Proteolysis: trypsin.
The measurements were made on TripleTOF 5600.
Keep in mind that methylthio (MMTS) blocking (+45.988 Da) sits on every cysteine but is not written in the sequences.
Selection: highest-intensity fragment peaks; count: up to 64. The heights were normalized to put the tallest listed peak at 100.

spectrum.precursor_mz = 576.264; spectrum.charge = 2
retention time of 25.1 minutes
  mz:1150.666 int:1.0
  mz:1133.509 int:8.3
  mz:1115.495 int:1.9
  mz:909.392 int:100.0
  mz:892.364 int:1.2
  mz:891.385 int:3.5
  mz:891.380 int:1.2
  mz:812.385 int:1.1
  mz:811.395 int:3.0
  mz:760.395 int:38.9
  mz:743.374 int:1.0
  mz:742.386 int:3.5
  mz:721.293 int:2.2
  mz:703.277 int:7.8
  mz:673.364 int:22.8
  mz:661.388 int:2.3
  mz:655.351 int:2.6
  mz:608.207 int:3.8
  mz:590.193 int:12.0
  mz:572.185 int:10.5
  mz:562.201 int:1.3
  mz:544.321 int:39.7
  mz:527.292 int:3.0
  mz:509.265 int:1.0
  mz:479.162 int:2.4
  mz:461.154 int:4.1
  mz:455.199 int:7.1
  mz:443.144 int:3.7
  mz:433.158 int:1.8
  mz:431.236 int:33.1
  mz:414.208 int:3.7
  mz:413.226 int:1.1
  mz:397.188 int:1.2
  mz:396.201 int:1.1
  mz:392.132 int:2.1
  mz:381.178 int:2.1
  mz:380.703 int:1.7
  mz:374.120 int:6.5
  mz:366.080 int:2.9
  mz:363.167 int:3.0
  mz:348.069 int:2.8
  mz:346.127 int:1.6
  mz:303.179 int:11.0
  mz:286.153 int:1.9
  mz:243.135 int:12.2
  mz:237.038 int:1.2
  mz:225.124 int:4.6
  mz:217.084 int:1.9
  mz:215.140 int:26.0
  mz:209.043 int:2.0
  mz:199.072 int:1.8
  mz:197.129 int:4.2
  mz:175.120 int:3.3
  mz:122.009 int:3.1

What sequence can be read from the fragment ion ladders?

At charge 2+, a precursor m/z of 576.264 gives a neutral mass of 1150.513 Da.

y ladder, starting at 19.018 for water plus a proton, read from the C-terminus:
y1 175.120: +156.102 = R
y2 303.179: +128.059 = Q
y3 431.236: +128.057 = Q
y4 544.321: +113.085 = L/I
y5 673.364: +129.043 = E
y6 760.395: +87.031 = S
y7 909.392: +148.997 = C(+45.99)
What remains between the final y ion and the whole peptide (MH+)? 242.13 = possibly E + L/I, or K + N (order not shown)

The b ladder begins at 1.007 (a proton) and is read from the N-terminus:
b2 243.135: +242.128 = possibly E + L/I, or K + N (order not shown)
b3 392.132: +148.997 = C(+45.99)
b4 479.162: +87.030 = S
b5 608.207: +129.045 = E
b6 721.293: +113.086 = L/I
Going from the last b ion to the whole peptide (MH+ minus water): 412.22 = an unassigned stretch

The steps fix <gap 242.128>CSELQQR, where a mass stands for residues that they leave open. Leu and Ile weigh the same, so both are written L.

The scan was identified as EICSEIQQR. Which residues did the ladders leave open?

242.128 = EI (calculated 242.127)
Peptide mass: 1150.511 Da (calculated).

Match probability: 99%
Interpreted peaks: 909.392 = y7 | 544.321 = y4 | 760.395 = y6 | 431.236 = y3 | 215.140 = a2 | 673.364 = y5 | 243.135 = b2 | 590.193 = b5-18 | 303.179 = y2 | 703.277 = b6-18 | 455.199 = y7^2 | 374.120 = b3-18 | 225.124 = b2-18 | 461.154 = b4-18 | 608.207 = b5 | 414.208 = y3-17 | 742.386 = y6-18 | 175.120 = y1 | 527.292 = y4-17 | 366.080 = internal CSE | 348.069 = internal CSE-18 | 655.351 = y5-18 | 479.162 = b4 | 721.293 = b6 | 392.132 = b3 | 209.043 = internal CS-28 | 286.153 = y2-17 | 217.084 = internal SE | 199.072 = internal SE-18 | 380.703 = y6^2 | 891.380 = y7-18 | 237.038 = internal CS | 892.364 = y7-17 | 413.226 = y3-18 | 743.374 = y6-17